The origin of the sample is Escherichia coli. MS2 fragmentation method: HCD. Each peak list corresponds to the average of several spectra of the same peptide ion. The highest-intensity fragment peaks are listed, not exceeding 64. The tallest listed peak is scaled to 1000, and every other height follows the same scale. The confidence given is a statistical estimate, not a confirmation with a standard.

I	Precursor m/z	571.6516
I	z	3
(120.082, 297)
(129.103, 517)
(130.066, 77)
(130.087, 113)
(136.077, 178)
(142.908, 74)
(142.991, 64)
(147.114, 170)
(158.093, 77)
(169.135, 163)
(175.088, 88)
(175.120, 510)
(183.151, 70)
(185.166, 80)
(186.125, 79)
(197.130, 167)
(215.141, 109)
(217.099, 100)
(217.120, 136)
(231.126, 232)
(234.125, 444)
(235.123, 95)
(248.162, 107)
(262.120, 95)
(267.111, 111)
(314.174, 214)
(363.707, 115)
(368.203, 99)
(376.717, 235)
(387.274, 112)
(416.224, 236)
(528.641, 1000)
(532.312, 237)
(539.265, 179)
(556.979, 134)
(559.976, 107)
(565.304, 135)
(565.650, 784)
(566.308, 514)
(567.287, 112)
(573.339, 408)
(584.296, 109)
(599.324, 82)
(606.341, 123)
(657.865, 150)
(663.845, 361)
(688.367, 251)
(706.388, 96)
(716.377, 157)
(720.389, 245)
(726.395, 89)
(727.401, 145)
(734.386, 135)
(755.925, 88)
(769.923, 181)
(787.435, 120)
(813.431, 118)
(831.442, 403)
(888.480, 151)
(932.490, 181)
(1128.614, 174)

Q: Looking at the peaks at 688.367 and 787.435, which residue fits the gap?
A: The interval measures 99.068 and matches valine (V), residue mass 99.068.

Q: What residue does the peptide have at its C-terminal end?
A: R (arginine).

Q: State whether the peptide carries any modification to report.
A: No, none to report.

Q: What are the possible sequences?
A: EIRGNRVTVDGEIVR
ID confidence: very high, 99%

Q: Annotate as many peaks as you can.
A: 175.120 = y1, 387.274 = y3, 573.339 = y5, 688.367 = y6, 787.435 = y7, 888.480 = y8, 657.865 = y12^2, 528.641 = y14^3, 363.707 = b6^2, 599.324 = b11^2, 663.845 = b12^2, 720.389 = b13^2, 769.923 = b14^2, 158.093 = y1-NH3, 727.401 = y13-NH3^2, 215.141 = a2, 565.650 = parent-H2O^3